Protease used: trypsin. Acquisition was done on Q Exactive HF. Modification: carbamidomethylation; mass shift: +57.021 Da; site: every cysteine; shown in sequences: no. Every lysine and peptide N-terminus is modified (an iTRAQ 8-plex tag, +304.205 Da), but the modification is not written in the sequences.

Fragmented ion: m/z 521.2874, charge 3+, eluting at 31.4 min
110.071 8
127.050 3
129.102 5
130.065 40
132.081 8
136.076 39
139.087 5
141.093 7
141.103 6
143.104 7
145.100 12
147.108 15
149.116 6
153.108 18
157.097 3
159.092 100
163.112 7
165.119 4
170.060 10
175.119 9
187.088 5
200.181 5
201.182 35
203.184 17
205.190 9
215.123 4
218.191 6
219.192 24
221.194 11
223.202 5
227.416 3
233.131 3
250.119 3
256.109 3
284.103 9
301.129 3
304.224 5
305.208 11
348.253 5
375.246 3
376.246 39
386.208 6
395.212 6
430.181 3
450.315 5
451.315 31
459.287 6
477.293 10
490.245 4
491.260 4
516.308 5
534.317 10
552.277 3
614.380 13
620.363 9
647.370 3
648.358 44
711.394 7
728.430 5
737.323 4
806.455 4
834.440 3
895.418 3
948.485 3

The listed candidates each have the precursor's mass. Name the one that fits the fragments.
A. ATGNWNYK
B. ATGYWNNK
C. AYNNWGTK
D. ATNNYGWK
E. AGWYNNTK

The peptide is ATGNWNYK (A). Per candidate, the matched b and y ions number 9 for A, 4 for B, 2 for C, 3 for D and 2 for E.

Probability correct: 0.99
Assigned peaks: {"159.092": "imm(W)", "648.358": "b4+", "376.246": "b1+", "136.076": "imm(Y)", "451.315": "y1+", "614.380": "y2+", "534.317": "b3+", "477.293": "b2+", "620.363": "a4+", "711.394": "y3-NH3+", "459.287": "b2-H2O+", "348.253": "a1+", "516.308": "b3-H2O+", "728.430": "y3+", "948.485": "b6+", "301.129": "NW internal", "834.440": "b5+"}